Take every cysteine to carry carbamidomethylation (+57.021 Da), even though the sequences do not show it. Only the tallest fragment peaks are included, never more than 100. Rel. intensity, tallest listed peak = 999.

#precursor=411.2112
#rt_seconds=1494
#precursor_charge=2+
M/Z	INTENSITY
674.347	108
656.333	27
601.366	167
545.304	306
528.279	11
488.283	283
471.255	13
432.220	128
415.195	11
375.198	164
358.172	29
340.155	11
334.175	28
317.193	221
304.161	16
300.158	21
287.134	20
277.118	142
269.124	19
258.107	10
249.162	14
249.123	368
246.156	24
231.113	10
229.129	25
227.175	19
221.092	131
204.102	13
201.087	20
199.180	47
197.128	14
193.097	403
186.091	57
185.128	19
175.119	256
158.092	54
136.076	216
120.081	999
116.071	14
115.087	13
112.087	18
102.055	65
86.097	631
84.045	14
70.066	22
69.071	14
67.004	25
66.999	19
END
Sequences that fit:
- FELDAAR (secure, 99%)
PTMs: none | Chemical formula: C36H56N10O12 | Precursor error: -0.1 ppm | Intensity explained: 65% | Organism: Caulobacter vibrioides | Precursor neutral mass: 820.408 Da | Termini: one end was not made by the enzyme
Peak identities: immonium E-H2O = 84.045, immonium L/I = 86.097, immonium E = 102.055, immonium R-NH3 = 112.087, immonium F = 120.081, y1-NH3 = 158.092, y1 = 175.119, y2-NH3 = 229.129, y2 = 246.156, a2 = 249.123, DAA internal = 258.107, b2 = 277.118, LDA internal = 300.158, y3 = 317.193, y4-NH3 = 415.195, y4 = 432.220, y5-NH3 = 528.279, y5 = 545.304, y6-H2O = 656.333, y6 = 674.347

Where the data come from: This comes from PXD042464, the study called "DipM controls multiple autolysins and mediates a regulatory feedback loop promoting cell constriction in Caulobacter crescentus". The biological source of the sample is Caulobacter vibrioides. Sample conditions: strain: NA1000 derivative; material: cells; extract: anti-FLAG co-immunoprecipitation after formaldehyde crosslinking. The proteins were cleaved with trypsin. Instrument and fragmentation method: Q Exactive Plus, HCD.